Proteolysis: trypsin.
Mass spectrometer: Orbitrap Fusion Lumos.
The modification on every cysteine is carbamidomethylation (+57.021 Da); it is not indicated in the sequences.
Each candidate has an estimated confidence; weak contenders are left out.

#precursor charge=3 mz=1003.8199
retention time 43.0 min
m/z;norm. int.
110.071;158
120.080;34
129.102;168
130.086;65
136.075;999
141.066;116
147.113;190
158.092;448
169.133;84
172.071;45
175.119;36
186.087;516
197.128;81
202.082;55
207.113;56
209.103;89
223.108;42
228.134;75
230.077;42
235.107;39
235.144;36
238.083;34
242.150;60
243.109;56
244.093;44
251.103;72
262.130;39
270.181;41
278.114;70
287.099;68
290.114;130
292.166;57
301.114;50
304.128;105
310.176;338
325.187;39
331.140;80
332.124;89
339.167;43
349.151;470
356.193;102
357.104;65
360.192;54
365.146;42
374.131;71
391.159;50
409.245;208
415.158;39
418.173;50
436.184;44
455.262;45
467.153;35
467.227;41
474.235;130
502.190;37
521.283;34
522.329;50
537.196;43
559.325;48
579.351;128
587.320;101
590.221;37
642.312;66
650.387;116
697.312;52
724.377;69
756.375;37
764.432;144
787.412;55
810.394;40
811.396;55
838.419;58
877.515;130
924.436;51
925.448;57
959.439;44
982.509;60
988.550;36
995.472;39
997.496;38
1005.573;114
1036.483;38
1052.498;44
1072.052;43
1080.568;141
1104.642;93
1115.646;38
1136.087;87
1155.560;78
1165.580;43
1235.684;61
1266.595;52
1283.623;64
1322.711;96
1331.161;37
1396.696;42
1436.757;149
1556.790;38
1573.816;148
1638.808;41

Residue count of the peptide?
Residues: 27.

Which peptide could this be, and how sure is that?
1) NAYSNGDQPVYNIHNSMVQLNAGIVYK (0.99)

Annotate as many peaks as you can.
110.071 = immonium H, 129.102 = y1-H2O, 130.086 = y1-NH3, 136.075 = immonium Y, 147.113 = y1, 158.092 = a2, 169.133 = int PV-CO, 172.071 = int NG, 186.087 = b2, 197.128 = int PV, 202.082 = int SN, 207.113 = int AY-CO, 223.108 = int YS-CO, 228.134 = int NI, 235.107 = int AY, 242.150 = int QL, 243.109 = int NAG, 244.093 = int DQ, 251.103 = int YS, 270.181 = int GIV, 278.114 = int YN, 287.099 = int NGD, 292.166 = y2-H2O, 301.114 = int GDQ, 310.176 = y2, 325.187 = int QPV, 331.140 = b3-H2O, 332.124 = b3-NH3, 349.151 = b3, 356.193 = int QLN, 360.192 = int PVY, 365.146 = int YSN, 374.131 = int SNGD, 409.245 = y3, 415.158 = int NGDQ, 418.173 = b4-H2O, 436.184 = b4, 455.262 = int VQLN, 474.235 = int PVYN, 522.329 = y4, 579.351 = y5, 587.320 = int PVYNI, 590.221 = b6-NH3, 650.387 = y6, 724.377 = int PVYNIH, 764.432 = y7, 787.412 = y14^2, 877.515 = y8, 982.509 = y17^2, 988.550 = y9-NH3, 1005.573 = y9, 1072.052 = y19-NH3^2, 1080.568 = y19^2, 1104.642 = y10, 1136.087 = y20-NH3^2, 1235.684 = y11, 1322.711 = y12, 1331.161 = y24^2, 1436.757 = y13, 1556.790 = y14-NH3, 1573.816 = y14

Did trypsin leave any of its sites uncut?
There are none.

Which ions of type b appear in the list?
b2, b3 and b4.